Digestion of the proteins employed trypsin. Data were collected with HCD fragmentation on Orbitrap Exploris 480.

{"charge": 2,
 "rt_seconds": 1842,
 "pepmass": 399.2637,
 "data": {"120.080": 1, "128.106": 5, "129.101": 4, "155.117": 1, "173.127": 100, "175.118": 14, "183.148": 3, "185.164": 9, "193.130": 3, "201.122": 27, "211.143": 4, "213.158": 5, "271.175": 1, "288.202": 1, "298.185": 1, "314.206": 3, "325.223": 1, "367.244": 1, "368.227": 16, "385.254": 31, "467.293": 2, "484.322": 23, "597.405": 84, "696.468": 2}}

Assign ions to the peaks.
175.118: y1 +R, 288.202: y2 +I, 385.254: y3 +P, 484.322: y4 +V, 597.405: y5 +I, 696.468: y6 +V, 201.122: b2 +TV, 314.206: b3 +I, 271.175: y2-NH3, 367.244: y3-H2O, 368.227: y3-NH3, 467.293: y4-NH3, 173.127: a2, 183.148: internal-PI-CO, 185.164: internal-VI-CO, 211.143: internal-PI, 213.158: internal-VI

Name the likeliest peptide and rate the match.
TVIVPIR (confident)